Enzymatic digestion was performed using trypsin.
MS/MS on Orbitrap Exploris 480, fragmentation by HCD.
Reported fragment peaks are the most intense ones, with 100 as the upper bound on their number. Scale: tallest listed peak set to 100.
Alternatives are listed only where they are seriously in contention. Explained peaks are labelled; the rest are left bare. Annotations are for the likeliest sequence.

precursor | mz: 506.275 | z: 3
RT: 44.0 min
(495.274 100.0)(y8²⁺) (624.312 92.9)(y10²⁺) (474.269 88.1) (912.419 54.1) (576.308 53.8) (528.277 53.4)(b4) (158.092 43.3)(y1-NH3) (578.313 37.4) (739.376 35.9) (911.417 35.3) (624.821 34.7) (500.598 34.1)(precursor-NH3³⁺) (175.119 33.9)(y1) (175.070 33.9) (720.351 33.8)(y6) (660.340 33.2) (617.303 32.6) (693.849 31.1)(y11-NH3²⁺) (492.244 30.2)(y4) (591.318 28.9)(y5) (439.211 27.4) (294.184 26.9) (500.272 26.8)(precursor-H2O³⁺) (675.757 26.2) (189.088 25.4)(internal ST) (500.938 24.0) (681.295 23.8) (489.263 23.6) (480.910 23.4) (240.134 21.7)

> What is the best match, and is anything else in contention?
LREELREVESTR (confidence 0.99)

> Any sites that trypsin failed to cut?
Missed after R2 and R6; count 2.

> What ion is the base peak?
The peak at m/z 495.274 is assigned to y8²⁺, which represents the last 8 residues (LREVESTR), charge 2+.

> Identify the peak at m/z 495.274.
That peak, m/z 495.274, is y8²⁺: the last 8 residues (LREVESTR), charge 2+.